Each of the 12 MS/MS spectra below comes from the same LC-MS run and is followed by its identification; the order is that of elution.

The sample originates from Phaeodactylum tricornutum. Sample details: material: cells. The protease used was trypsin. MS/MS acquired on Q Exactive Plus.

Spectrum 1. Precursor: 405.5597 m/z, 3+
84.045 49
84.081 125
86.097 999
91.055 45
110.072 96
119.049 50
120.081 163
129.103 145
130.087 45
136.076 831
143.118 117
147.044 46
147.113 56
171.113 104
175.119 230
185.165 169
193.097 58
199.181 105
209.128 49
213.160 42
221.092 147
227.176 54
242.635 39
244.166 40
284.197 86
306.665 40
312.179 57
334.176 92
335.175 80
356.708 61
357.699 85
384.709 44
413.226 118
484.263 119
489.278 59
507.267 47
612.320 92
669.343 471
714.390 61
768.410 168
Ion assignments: 175.119 is y1 | 312.179 is y2 | 413.226 is y3 | 484.263 is y4 | 242.635 is y4²⁺ | 612.320 is y6 | 306.665 is y6²⁺ | 669.343 is y7 | 335.175 is y7²⁺ | 768.410 is y8 | 384.709 is y8²⁺ | 221.092 is b2 | 334.176 is b3 | 489.278 is y10-NH3²⁺ | 193.097 is a2 | 143.118 is internal GL-CO | 171.113 is internal GL | 185.165 is internal LV-CO | 199.181 is internal LL-CO | 213.160 is internal LV | 227.176 is internal LL | 284.197 is internal GLL | 86.097 is imm L/I | 110.072 is imm H | 136.076 is imm Y
Call: YGLLVGGAATHR [very strong]

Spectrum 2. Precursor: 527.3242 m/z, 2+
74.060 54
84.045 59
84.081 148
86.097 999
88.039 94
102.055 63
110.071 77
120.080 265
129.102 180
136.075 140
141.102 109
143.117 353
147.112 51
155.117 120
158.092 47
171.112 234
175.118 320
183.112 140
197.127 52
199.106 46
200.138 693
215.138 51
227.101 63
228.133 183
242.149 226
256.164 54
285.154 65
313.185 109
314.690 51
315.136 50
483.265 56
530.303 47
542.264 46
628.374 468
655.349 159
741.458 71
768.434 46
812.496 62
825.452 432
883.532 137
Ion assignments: 175.118 is y1 | 628.374 is y6 | 314.690 is y6²⁺ | 741.458 is y7 | 812.496 is y8 | 883.532 is y9 | 171.112 is b2 | 242.149 is b3 | 313.185 is b4 | 158.092 is y1-NH3 | 143.117 is a2 | 199.106 is internal PT | 256.164 is internal AAL | 74.060 is imm T | 86.097 is imm L/I
Call: AVAALPTAALR [very strong]

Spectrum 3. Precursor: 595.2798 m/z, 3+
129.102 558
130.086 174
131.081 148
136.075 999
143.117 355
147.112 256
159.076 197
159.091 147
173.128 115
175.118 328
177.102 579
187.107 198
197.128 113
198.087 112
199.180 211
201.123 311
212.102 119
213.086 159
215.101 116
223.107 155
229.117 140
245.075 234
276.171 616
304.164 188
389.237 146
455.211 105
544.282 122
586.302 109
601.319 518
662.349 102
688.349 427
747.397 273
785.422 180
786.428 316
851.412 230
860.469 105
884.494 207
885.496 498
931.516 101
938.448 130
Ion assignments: 147.112 is y1 | 389.237 is y3 | 601.319 is y5 | 688.349 is y6 | 851.412 is y7 | 938.448 is y8 | 159.076 is b2 | 129.102 is y1-H2O | 130.086 is y1-NH3 | 198.087 is b3-H2O | 131.081 is a2 | 455.211 is internal PDLE | 136.075 is imm Y
Call: ASGVDELSSSYSPDLEK [strong]

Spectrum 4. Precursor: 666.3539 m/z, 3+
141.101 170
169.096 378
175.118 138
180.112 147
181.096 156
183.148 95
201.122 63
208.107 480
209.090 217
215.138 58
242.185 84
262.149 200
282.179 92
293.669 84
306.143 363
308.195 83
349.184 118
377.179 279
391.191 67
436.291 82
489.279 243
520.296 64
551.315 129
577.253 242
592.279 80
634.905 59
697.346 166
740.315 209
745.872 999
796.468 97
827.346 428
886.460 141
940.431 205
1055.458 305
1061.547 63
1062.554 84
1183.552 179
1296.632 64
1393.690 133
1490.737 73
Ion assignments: 175.118 is y1 | 262.149 is y2 | 391.191 is y3 | 577.253 is y5 | 740.315 is y6 | 827.346 is y7 | 940.431 is y8 | 1055.458 is y9 | 1183.552 is y10 | 592.279 is y10²⁺ | 1296.632 is y11 | 1393.690 is y12 | 697.346 is y12²⁺ | 1490.737 is y13 | 745.872 is y13²⁺ | 886.460 is y16²⁺ | 208.107 is b2-H2O | 209.090 is b2-NH3 | 306.143 is b3-NH3 | 377.179 is b4-NH3 | 489.279 is b5-H2O | 796.468 is b8-H2O | 520.296 is b10-H2O²⁺ | 141.101 is internal PA-CO | 169.096 is internal PA | 201.122 is internal IS | 242.185 is internal IK | 282.179 is internal PAL | 308.195 is internal LPP | 436.291 is internal PPIK | 551.315 is internal PPIKD
Call: QPPALPPIKDISYGEESR [strong]

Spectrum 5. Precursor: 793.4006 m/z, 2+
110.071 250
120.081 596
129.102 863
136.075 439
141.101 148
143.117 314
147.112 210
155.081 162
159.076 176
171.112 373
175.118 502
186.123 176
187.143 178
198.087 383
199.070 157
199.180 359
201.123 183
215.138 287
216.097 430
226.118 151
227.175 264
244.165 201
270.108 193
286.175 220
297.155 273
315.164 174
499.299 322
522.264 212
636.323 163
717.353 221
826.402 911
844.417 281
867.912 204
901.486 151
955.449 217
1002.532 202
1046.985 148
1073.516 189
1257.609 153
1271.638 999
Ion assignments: 175.118 is y1 | 499.299 is y5 | 901.486 is y9 | 1002.532 is y10 | 1271.638 is y13 | 636.323 is y13²⁺ | 216.097 is b2 | 315.164 is b3 | 198.087 is b2-H2O | 199.070 is b2-NH3 | 297.155 is b3-H2O | 270.108 is internal PGD
Call: NTVPGDTSALMPGGIR [strong]

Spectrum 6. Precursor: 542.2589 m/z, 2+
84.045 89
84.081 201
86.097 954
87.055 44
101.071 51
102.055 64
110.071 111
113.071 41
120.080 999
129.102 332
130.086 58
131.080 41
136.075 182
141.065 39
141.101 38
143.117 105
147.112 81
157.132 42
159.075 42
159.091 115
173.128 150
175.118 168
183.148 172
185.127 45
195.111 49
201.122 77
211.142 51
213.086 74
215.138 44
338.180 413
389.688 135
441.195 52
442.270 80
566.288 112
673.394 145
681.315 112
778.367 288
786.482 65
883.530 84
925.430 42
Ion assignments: 175.118 is y1 | 338.180 is y2 | 566.288 is y4 | 681.315 is y5 | 778.367 is y6 | 389.688 is y6²⁺ | 925.430 is y7 | 159.075 is b2 | 141.065 is b2-H2O | 131.080 is a2 | 213.086 is internal PD | 441.195 is internal PDLD | 86.097 is imm L/I | 120.080 is imm F | 136.075 is imm Y
Call: GTFPDLDYR [very strong]

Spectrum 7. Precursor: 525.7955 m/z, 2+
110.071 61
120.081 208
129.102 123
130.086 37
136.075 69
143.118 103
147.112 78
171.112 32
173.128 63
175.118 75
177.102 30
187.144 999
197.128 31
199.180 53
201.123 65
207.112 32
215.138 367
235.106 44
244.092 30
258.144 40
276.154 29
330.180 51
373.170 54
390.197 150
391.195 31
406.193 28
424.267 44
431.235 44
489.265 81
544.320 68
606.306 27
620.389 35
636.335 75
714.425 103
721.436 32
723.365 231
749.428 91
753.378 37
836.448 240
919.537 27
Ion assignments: 147.112 is y1 | 276.154 is y2 | 390.197 is y3 | 489.265 is y4 | 636.335 is y5 | 723.365 is y6 | 836.448 is y7 | 215.138 is b2 | 129.102 is y1-H2O | 130.086 is y1-NH3 | 258.144 is y2-H2O | 373.170 is y3-NH3 | 197.128 is b2-H2O | 187.144 is a2 | 173.128 is internal LS-CO | 201.123 is internal LS | 207.112 is internal SF-CO | 235.106 is internal SF | 244.092 is internal NE | 120.081 is imm F
Call: TLLSFVNEK [very strong]
Likely co-fragmented peptide: RPLGPVELGLLQQR (3+), giving 175.118 is y1 | 424.267 is b4 | 431.235 is y3 | 544.320 is y4 | 620.389 is b6 | 714.425 is y6 | 749.428 is b7 | 919.537 is b9

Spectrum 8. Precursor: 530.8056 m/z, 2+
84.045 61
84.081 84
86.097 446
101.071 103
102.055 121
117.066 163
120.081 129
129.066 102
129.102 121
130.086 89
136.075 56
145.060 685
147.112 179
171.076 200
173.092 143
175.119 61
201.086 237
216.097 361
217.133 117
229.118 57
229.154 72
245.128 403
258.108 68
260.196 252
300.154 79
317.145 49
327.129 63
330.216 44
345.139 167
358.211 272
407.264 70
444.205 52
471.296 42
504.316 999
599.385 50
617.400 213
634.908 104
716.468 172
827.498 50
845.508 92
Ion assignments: 147.112 is y1 | 260.196 is y2 | 407.264 is y3 | 504.316 is y4 | 617.400 is y5 | 716.468 is y6 | 845.508 is y7 | 145.060 is b2 | 216.097 is b3 | 345.139 is b4 | 444.205 is b5 | 129.102 is y1-H2O | 130.086 is y1-NH3 | 827.498 is y7-H2O | 327.129 is b4-H2O | 117.066 is a2 | 317.145 is a4 | 101.071 is internal GA-CO | 129.066 is internal GA | 173.092 is internal AE-CO | 201.086 is internal AE | 217.133 is internal PF-CO | 229.118 is internal EV | 245.128 is internal PF | 258.108 is internal GAE | 300.154 is internal AEV | 358.211 is internal IPF | 471.296 is internal IPFI | 84.045 is imm E-H2O | 84.081 is imm K-NH3 | 86.097 is imm L/I | 102.055 is imm E | 120.081 is imm F
Call: SGAEVIPFIK [very strong]

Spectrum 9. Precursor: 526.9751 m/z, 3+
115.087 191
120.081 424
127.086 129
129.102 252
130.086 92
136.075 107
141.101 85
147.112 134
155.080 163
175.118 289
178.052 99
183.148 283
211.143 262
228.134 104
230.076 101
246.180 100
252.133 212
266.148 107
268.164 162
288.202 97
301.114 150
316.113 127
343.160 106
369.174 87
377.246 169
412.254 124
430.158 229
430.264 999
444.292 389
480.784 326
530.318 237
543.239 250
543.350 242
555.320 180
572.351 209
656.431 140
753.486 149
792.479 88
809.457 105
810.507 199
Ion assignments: 147.112 is y1 | 246.180 is y2 | 430.264 is y4 | 543.350 is y5 | 656.431 is y6 | 753.486 is y7 | 377.246 is y7²⁺ | 810.507 is y8 | 228.134 is b2 | 343.160 is b3 | 543.239 is b5 | 129.102 is y1-H2O | 130.086 is y1-NH3 | 412.254 is y4-H2O | 268.164 is internal LGP | 301.114 is internal NDA | 316.113 is internal DAE | 430.158 is internal NDAE
Call: INDAEILGPLIPSVK [very strong]

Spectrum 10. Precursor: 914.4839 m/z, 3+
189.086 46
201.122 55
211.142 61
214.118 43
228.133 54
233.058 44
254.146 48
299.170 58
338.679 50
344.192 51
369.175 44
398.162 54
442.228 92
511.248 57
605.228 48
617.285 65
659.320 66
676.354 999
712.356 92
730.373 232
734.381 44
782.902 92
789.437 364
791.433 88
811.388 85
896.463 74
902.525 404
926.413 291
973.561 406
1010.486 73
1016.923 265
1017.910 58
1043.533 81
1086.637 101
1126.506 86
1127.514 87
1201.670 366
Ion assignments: 676.354 is y5 | 338.679 is y5²⁺ | 789.437 is y6 | 902.525 is y7 | 973.561 is y8 | 1086.637 is y9 | 1201.670 is y10 | 617.285 is b6 | 730.373 is b7 | 659.320 is y5-NH3 | 712.356 is b7-H2O | 189.086 is a2 | 201.122 is internal LS | 211.142 is internal LP | 214.118 is internal NV | 254.146 is internal GPV | 299.170 is internal GQL | 369.175 is internal DGPV | 442.228 is internal NVDL | 511.248 is internal PDGQL
Call: TDGPVFLPDGQLSNVDLALIPWAFR [strong]

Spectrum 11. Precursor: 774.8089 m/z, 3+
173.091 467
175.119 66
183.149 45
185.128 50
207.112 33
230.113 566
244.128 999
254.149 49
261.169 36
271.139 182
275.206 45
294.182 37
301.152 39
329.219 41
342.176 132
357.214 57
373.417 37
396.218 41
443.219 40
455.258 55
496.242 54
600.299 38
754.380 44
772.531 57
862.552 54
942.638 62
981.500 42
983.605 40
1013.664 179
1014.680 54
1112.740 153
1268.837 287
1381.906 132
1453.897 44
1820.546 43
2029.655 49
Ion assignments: 275.206 is y2 | 772.531 is y7 | 942.638 is y9 | 1013.664 is y10 | 1112.740 is y11 | 1268.837 is y13 | 1381.906 is y14 | 983.605 is y22²⁺ | 173.091 is b2 | 244.128 is b3 | 357.214 is b4 | 396.218 is b5-H2O | 329.219 is a4 | 185.128 is internal AL | 271.139 is internal GAAA | 301.152 is internal GSVG
Call: TAALGSVGAAAAIGVVAGIASLLLKK [strong]

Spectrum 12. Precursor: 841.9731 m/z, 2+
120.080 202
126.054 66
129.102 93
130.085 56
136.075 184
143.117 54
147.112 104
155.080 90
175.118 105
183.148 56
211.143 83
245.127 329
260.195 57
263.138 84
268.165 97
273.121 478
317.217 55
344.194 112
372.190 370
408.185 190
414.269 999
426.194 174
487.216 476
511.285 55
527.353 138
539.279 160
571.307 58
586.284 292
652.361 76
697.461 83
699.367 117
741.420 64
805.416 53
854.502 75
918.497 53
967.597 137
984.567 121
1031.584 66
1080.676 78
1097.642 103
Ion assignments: 175.118 is y1 | 805.416 is y6 | 918.497 is y7 | 1031.584 is y8 | 426.194 is b5 | 539.279 is b6 | 652.361 is b7 | 741.420 is y6-CH4SO | 854.502 is y7-CH4SO | 1080.676 is y9-CH4SO | 408.185 is b5-H2O | 511.285 is a6
Call: (pyro)-QGVTGLILLQLLEM(ox)R [strong]